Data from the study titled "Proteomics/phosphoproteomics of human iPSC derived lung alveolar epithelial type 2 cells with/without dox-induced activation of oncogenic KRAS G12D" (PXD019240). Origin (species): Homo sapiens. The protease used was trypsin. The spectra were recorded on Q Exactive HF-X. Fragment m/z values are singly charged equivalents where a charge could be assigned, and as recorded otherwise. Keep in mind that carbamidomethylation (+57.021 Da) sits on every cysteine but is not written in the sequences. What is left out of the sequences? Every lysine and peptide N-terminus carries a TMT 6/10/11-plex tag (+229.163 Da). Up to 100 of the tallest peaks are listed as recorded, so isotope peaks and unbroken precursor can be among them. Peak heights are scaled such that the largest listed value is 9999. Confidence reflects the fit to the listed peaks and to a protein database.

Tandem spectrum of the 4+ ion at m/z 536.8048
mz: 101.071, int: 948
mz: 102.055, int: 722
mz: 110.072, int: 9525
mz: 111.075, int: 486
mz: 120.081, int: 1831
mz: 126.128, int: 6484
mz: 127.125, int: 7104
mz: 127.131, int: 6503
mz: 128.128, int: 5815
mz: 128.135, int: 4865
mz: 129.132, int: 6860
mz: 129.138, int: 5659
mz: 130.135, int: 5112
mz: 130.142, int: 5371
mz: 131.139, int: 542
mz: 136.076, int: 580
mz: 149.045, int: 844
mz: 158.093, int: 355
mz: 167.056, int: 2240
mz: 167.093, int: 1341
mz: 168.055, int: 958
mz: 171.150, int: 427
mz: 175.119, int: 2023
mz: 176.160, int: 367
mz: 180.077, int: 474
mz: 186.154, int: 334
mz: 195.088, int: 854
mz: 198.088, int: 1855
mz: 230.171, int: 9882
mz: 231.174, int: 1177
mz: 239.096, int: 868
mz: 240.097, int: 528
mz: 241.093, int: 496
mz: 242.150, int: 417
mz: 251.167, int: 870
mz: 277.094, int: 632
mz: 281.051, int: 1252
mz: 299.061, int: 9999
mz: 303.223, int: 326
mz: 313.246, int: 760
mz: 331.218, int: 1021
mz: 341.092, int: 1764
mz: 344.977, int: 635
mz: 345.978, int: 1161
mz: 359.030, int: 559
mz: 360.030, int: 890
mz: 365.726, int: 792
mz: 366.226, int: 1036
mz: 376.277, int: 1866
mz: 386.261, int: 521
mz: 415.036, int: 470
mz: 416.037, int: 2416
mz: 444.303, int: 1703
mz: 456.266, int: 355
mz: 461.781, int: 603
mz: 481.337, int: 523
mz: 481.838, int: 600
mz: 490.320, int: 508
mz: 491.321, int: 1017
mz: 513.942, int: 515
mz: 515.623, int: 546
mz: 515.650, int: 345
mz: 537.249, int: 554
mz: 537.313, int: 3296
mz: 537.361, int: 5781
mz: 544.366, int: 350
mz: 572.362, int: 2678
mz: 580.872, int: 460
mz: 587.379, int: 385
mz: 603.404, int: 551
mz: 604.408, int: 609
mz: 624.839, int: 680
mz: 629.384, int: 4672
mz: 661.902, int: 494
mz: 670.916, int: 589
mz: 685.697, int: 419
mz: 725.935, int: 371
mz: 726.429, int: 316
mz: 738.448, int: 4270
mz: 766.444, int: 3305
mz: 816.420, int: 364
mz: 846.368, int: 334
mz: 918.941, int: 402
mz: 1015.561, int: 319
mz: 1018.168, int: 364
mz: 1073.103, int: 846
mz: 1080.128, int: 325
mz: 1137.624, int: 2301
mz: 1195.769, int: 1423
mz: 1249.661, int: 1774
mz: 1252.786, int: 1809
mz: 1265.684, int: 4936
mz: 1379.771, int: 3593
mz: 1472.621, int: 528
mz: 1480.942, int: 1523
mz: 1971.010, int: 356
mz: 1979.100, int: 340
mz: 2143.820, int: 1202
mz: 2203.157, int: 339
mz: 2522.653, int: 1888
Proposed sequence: TIQGHLQSENFKQR
Match confidence: 99%
PTMs: only the fixed ones
Chemical formula: C88[13C]8H156N26[15N]2O27
From protein: U2 snRNP-associated SURP motif-containing protein (U2SURP, O15042)
Position in protein: 636-649
Observed mass: 2143.190 Da
Order taken from the database: S8-Q13
What each peak is: [(101.071, "immonium Q"), (102.055, "immonium E"), (110.072, "immonium H"), (111.075, "immonium H+i"), (120.081, "immonium F"), (126.128, "reporter"), (127.125, "reporter"), (127.131, "reporter"), (128.128, "reporter"), (128.135, "reporter"), (129.132, "reporter"), (129.138, "reporter"), (130.135, "reporter"), (130.142, "reporter"), (131.139, "reporter"), (158.093, "y1-NH3"), (175.119, "y1"), (230.171, "whole tag"), (231.174, "whole tag+i"), (303.223, "a1"), (331.218, "b1"), (444.303, "b2"), (544.366, "a3"), (572.362, "b3"), (629.384, "b4"), (738.448, "a5"), (766.444, "b5"), (1137.624, "y7"), (1265.684, "y8")]